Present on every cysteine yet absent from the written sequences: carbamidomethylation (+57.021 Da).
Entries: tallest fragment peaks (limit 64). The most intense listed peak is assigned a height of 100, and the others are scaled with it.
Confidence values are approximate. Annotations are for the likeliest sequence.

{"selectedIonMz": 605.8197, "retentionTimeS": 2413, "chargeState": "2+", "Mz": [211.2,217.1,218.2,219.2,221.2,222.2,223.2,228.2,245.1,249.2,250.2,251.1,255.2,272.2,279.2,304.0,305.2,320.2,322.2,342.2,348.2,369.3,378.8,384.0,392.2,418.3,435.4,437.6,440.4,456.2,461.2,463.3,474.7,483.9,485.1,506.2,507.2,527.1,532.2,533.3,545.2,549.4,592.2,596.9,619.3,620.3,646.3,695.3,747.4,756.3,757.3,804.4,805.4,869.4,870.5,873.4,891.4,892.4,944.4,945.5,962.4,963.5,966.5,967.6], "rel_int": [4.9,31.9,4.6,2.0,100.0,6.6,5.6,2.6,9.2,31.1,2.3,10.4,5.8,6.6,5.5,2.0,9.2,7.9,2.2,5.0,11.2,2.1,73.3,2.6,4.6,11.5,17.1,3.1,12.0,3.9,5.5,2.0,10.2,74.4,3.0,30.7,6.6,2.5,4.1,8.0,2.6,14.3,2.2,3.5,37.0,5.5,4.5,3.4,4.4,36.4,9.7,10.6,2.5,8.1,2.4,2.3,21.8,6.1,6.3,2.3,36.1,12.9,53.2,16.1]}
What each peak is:
ion	m/z
y_2 +AK	218.2
y_3 +S	305.2
y_4 +L	418.3
y_5 +D	533.3
y_7 +TL	747.4
y_8 +G	804.4
y_9 +S	891.4
y_10 +A	962.4
b_2 +TF	249.2
b_3 +A	320.2
y_9-H2O	873.4
a_2	221.2
y_8 M+1	805.4
y_9 M+1	892.4
y_10 M+1	963.5
Top candidate: TFASGTLDLSAK
Chance of being right: 0.99
Modified residues: none; Error: +0.6 ppm; Taxon: Bacillus subtilis; Precursor neutral mass: 1209.625 Da; Peptide ends: one end was not made by the enzyme

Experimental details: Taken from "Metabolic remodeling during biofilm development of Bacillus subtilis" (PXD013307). Organism: Bacillus subtilis subsp. subtilis NCIB 3610 = ATCC 6051 = DSM 10. The sample: strain: NCIB 3610; material: pellicle biofilm cells; time: 28 h. Protease used: trypsin. The fragmentation method was HCD. Fragments were measured at unit resolution, so match them within 0.5 m/z.